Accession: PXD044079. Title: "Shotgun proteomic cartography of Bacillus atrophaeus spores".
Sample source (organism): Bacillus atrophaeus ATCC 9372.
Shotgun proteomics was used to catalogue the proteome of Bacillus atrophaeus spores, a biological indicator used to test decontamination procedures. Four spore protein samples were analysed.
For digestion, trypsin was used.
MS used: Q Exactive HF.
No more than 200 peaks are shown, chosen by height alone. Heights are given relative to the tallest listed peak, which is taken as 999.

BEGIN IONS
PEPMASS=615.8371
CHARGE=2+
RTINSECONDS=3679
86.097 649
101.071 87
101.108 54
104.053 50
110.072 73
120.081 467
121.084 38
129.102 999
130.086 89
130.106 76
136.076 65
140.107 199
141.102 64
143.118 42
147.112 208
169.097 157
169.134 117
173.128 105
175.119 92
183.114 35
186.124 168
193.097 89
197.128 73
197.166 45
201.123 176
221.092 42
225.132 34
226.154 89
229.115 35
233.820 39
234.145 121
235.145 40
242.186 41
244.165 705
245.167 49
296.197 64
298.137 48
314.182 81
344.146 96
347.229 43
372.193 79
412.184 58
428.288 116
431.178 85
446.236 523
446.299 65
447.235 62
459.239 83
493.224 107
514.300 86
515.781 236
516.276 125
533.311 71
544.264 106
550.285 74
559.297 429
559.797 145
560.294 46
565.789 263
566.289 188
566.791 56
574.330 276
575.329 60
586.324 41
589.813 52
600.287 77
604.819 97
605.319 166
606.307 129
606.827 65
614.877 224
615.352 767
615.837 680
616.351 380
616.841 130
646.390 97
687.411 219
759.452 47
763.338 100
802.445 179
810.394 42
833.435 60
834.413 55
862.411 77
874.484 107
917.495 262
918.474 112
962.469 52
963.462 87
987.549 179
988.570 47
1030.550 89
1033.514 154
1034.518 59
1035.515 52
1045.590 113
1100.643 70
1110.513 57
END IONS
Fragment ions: 615.837 precursor++, 86.097 Imm-L/I, 446.236 y(4), 559.297 y(10)++, 574.330 y(5), 515.781 y(9)++, 687.411 y(6), 802.445 y(7), 201.123 b(2), 559.797 y(10)++ M+1, 544.264 b(5), 173.128 a(2), 344.146 int. LDD, 175.119 y(1), 1030.550 y(9), 431.178 int. SLDD, 459.239 y(8)++, 550.285 y(10)-H2O++, 606.827 precursor-H2O++, 296.197 b(3)-H2O, 447.235 y(4) M+1, 575.329 y(5) M+1, 101.108 Imm-K, 560.294 y(10)++ M+2, 183.114 b(2)-H2O
Rank 1: ISLDDIKPSSR [0.99]
Mods: none
Error: -1.6 ppm
Explained intensity: 33%
Protein: ABC efflux transporter ATP-binding protein (BATR1942_04980, A0ABN3Z7D6)
Protein positions: 292-302
Protein's organism: Bacillus atrophaeus
Probably co-isolated: VPAENLLGDSSK, 2+, precursor 615.32. Ions: 147.112 y(1), 197.128 b(2), 234.145 y(2), 493.224 y(5), 606.307 y(6), 833.435 y(8), 1033.514 y(10)